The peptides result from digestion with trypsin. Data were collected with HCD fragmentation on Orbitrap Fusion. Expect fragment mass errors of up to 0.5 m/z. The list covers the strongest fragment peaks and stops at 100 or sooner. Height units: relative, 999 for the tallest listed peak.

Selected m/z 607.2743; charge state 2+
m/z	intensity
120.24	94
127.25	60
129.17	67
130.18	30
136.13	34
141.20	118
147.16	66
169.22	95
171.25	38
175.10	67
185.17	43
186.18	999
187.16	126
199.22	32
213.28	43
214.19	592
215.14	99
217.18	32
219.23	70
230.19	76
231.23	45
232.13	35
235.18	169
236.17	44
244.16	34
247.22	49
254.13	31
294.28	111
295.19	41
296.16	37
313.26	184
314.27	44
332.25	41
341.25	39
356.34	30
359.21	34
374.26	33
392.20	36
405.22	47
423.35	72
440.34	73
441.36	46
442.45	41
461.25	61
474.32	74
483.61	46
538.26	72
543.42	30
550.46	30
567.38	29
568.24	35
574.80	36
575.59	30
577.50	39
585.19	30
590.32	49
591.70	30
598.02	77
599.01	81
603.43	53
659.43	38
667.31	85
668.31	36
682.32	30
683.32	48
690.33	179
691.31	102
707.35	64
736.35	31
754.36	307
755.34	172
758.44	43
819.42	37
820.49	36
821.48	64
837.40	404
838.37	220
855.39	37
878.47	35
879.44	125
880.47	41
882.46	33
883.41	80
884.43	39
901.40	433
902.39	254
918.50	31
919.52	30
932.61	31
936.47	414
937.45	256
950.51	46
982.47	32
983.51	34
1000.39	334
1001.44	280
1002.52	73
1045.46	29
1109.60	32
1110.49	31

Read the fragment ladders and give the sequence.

Given a precursor m/z of 607.2743 and a charge of 2+, the neutral mass equals 1212.534 Da.

y ions in order from the C-terminus, measured from water plus a proton (19.018):
y1 147.16: +128.14 = K/Q
y2 294.28: +147.12 = a mass that would fit F, or M(+15.99)
y3 423.35: +129.07 = E
y4 538.26: +114.91 = D
y5 667.31: +129.05 = E
y6 754.36: +87.05 = S
y7 901.40: +147.04 = F
y8 1000.39: +98.99 = V
Interval from the last y ion to the full peptide (MH+): 213.15 = perhaps G + R, or N + V (order unknown)

Start at 1.007 (a proton) and follow the b series from the N-terminus:
b2 214.19: +213.18 = perhaps G + R, or N + V (order unknown)
b3 313.26: +99.07 = V

Reading, N- to C-terminus: <gap 213.18>VFSEDE<gap 147.12>(K/Q) (unresolved stretches are given as masses).

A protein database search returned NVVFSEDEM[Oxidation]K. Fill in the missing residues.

213.18 = NV (calculated 213.111)
147.12 = M[Oxidation] (calculated 147.035)
Its calculated mass is 1212.533 Da, and the precursor gives 1212.534.

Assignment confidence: 0.99
Peak annotations: 120.24: imm. F, 129.17: y1-H2O, 147.16: y1, 186.18: a2, 214.19: b2, 294.28: y2, 313.26: b3, 405.22: y3-H2O, 423.35: y3, 538.26: y4, 659.43: b6-NH3, 667.31: y5, 668.31: y5 isotope, 736.35: y6-H2O, 754.36: y6, 755.34: y6 isotope, 883.41: y7-H2O, 901.40: y7, 902.39: y7 isotope, 982.47: y8-H2O, 1000.39: y8